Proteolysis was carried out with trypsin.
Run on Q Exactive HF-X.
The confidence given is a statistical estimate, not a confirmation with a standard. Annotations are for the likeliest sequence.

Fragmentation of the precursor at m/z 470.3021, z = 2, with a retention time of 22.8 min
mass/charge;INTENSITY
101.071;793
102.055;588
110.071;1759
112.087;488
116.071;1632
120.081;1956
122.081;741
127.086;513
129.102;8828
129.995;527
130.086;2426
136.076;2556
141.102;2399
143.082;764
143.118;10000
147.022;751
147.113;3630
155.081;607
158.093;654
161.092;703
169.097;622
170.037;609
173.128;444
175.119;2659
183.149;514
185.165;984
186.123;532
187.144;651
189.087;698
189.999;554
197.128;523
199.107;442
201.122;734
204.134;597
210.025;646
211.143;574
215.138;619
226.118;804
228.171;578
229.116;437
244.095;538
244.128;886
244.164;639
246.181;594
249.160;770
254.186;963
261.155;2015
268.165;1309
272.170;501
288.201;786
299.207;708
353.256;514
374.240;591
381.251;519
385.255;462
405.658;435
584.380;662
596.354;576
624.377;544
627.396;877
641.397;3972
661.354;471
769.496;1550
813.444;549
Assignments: 147.113 y1 +K; 261.155 y2 +N; 374.240 y3 +L; 244.164 y4 2+ +L; 584.380 y5 +P; 641.397 y6 +G; 769.496 y7 +K; 385.255 y7 2+; 299.207 b2 +[+57.0215]-LK; 129.102 y1-H2O; 130.086 y1-NH3; 244.128 y2-NH3; 624.377 y6-NH3; 143.118 a1; 268.165 GPL internal; 381.251 GPLL internal
ID: [+57.0215]-LKGPLLNK
Chance of being right: 0.85
PTMs: carbamidomethylation on the N-terminus
Monoisotopic mass: 938.5913 Da
Error: -1.8 ppm
Matched intensity: 50%
Bonds covered: 7 of 7
Order taken from the database: none